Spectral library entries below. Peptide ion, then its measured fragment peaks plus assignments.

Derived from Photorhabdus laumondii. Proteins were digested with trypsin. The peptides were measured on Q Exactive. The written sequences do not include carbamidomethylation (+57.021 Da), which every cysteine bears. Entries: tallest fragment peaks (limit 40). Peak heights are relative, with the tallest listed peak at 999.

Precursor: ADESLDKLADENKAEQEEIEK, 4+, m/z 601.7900
173.092	215	?
173.129	181	?
187.072	829	b2
217.082	233	ES internal
226.119	226	?
244.129	156	DK internal
245.077	223	DE internal
258.143	207	y2-H2O
273.119	306	?
276.156	234	y2
358.209	326	?
368.193	144	?
386.204	280	?
389.240	159	y3
504.277	195	?
517.310	177	?
605.326	380	?
609.304	199	y10++
668.006	164	y17+++
668.346	220	y17+++ isotope
673.825	166	y11++
697.015	501	y18+++
718.410	613	?
731.339	290	y12++
734.026	289	?
740.029	420	y19+++
745.419	141	?
766.857	500	y13++
775.383	180	y6
778.373	368	y20+++
816.462	135	?
817.478	999	?
823.400	317	y14++
872.437	168	b8
887.446	167	y15++
904.426	345	y7
930.502	284	?
944.963	208	y16++
975.464	628	y8
1044.607	242	?
Confidence: 0.99

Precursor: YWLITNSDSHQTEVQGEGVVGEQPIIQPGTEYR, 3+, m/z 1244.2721
315.129	73	QGE internal
322.155	97	a2
338.182	90	y2
350.150	333	b2
414.194	68	EVQG internal
452.288	70	QPII internal
463.234	261	b3
587.317	106	y10++
624.335	67	?
642.343	78	y11-H2O++
722.347	999	y6
756.352	58	?
833.382	83	y7-NH3
850.406	439	y7
963.490	235	y8
1023.462	83	b18++
1073.500	55	?
1076.574	56	y9
1126.625	435	?
1173.627	919	y10
1282.715	87	?
1284.673	55	?
1301.686	161	y11
1353.756	69	?
1430.728	90	y12
1470.687	56	?
1487.751	513	y13
1569.728	62	y29-NH3++
1575.711	108	b13
1578.756	83	?
1586.819	242	y14
1674.781	201	b14
1742.916	62	y16
1802.835	146	b15
1864.859	70	?
1865.879	94	?
1867.033	564	?
1988.922	73	?
2145.001	86	b19
2244.059	76	b20
Confidence: 0.99

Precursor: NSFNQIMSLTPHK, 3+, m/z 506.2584
110.072	101	Imm-H
115.051	89	?
120.081	545	Imm-F
129.066	142	?
132.077	79	?
147.113	137	y1
156.077	82	?
157.061	189	?
173.129	112	SL-CO internal
174.088	340	a2
199.180	82	?
201.124	85	SL internal
202.082	240	b2
207.111	137	?
235.120	321	PH internal
243.109	292	NQ internal
245.092	144	?
262.119	118	FN internal
266.162	115	y2-H2O
284.172	296	y2
301.187	149	?
331.140	94	b3-H2O
349.151	140	b3
356.194	110	NQI internal
363.214	162	y3-H2O
381.225	999	y3
390.177	139	FNQ internal
463.194	124	b4
480.220	118	?
482.272	229	y4
573.238	91	b5-H2O
574.226	156	b5-NH3
591.252	283	b5
595.356	136	y5
664.380	101	y6-H2O
682.389	827	y6
795.418	114	y7-H2O
811.360	86	?
813.429	816	y7
926.513	220	y8
Confidence: 0.99

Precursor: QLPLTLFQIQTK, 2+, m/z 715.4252
101.072	50	a1
129.066	72	?
141.066	51	?
169.134	70	?
183.149	352	LP-CO internal
196.145	342	?
197.129	457	?
211.144	244	LP internal
214.155	999	a2
224.140	281	b2-H2O
225.123	55	b2-NH3
242.150	288	b2
248.161	101	y2
276.134	47	FQ internal
294.181	143	PLT-H2O internal
312.192	206	PLT internal
322.176	115	b3-NH3
339.202	52	b3
358.209	56	y3-H2O
359.194	49	y3-NH3
376.219	103	y3
389.220	47	LFQ internal
407.265	74	?
425.276	72	LPLT internal
489.303	149	y4
518.297	67	?
585.847	155	y10-H2O++
594.854	245	y10++
617.362	149	y5
700.403	109	PLTLFQ internal
706.416	73	p-H2O++
764.431	375	y6
813.489	99	b7
877.516	227	y7
941.546	53	b8
978.563	497	y8
1091.647	124	y9
1170.688	47	y10-H2O
1171.681	47	y10-NH3
1188.700	867	y10
Confidence: 0.99

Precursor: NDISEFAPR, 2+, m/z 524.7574
86.097	539	Imm-L/I
87.056	113	a1
88.040	130	Imm-D
129.103	32	?
136.076	19	?
143.045	24	?
157.061	25	?
158.093	23	y1-NH3
167.045	24	?
175.119	53	y1
184.072	123	?
185.056	76	?
189.087	21	SE-CO internal
201.124	86	IS internal
202.083	236	a2
212.067	46	b2-H2O
213.051	42	b2-NH3
217.082	29	SE internal
230.078	774	b2
255.145	150	y2-NH3
272.172	137	y2
280.130	22	?
281.114	22	?
284.124	44	?
298.140	42	?
308.125	28	?
315.165	24	a3
325.152	25	b3-H2O
326.135	48	b3-NH3
343.162	233	b3
343.209	120	y3
364.150	32	SEF internal
413.167	24	b4-NH3
490.278	307	y4
619.321	190	y5
688.344	41	y6-H2O
706.353	999	y6
819.437	301	y7
934.464	53	y8
944.450	74	?
Confidence: 0.99